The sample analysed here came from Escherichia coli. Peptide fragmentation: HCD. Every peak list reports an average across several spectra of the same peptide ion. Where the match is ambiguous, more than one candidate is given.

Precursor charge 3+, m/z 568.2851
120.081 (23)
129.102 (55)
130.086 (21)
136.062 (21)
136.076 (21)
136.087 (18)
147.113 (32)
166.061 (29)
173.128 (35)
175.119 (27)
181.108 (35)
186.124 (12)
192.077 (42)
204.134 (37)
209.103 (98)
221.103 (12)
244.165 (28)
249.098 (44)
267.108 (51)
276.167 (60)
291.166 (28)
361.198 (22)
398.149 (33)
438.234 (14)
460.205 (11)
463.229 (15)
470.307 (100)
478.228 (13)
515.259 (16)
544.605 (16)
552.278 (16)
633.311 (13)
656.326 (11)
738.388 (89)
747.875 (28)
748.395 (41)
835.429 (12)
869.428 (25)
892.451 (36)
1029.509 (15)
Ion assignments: 147.113 is y1, 204.134 is y2, 291.166 is y3, 438.234 is y4, 552.278 is y5, 748.395 is y7, 835.429 is y8, 892.451 is y9, 1029.509 is y10, 515.259 is y10²⁺, 747.875 is y15²⁺, 544.605 is y16³⁺, 209.103 is b2, 460.205 is b5, 478.228 is b10²⁺, 633.311 is b13²⁺, 129.102 is y1-H2O, 130.086 is y1-NH3, 186.124 is y2-H2O, 656.326 is b7-H2O, 181.108 is a2, 120.081 is imm. F
Top candidate: AHGGHLTHGSPVNFSGK [99%]
Modifications: none | Theoretical neutral mass: 1701.8336 Da | Matched intensity: 46% | Cleavages seen: 12 of 16 | Protein match: Serine hydroxymethyltransferase (glyA, P0A825) | Location: 122-138 | Order taken from the database: G3-H5, L6-T7, P11-V12